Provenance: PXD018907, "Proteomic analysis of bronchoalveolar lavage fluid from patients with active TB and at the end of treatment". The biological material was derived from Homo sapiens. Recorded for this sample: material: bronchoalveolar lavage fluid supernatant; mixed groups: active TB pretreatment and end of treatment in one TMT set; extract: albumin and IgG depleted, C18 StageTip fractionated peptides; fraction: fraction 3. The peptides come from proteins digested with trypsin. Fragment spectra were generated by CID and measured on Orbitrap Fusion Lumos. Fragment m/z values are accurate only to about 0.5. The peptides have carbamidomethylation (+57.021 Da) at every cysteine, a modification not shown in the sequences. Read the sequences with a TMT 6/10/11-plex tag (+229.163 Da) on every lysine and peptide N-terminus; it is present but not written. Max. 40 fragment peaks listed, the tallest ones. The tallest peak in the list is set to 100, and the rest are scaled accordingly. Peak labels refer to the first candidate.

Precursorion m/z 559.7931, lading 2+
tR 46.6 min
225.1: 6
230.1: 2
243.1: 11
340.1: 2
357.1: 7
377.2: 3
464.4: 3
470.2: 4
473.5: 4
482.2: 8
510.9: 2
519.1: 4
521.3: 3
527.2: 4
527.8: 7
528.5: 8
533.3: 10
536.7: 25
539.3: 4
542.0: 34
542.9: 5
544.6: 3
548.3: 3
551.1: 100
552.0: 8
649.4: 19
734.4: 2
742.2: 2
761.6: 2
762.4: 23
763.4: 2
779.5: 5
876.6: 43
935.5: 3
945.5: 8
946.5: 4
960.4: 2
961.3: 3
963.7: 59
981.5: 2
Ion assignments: {"225.1": "y2-H2O+", "243.1": "y2+", "340.1": "y3-NH3+", "357.1": "y3+", "377.2": "b1+", "464.4": "b2+", "470.2": "y4+", "521.3": "b3+", "551.1": "parent-H2O++", "649.4": "b4+", "734.4": "a5+", "742.2": "y7+", "762.4": "b5+", "763.4": "b5+ isotope", "876.6": "b6+", "935.5": "a7+", "945.5": "b7-H2O+", "963.7": "b7+"}
Leading candidate: FSGQLNSH 99%
Elemental formula: C46[13C]4H76N13[15N]O15; Error: -0.2 ppm; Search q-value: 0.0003; From protein: Alpha-2-macroglobulin (A2M, P01023); Location: 290-297; Protein's organism: Homo sapiens; Order not fixed by the main ion series: none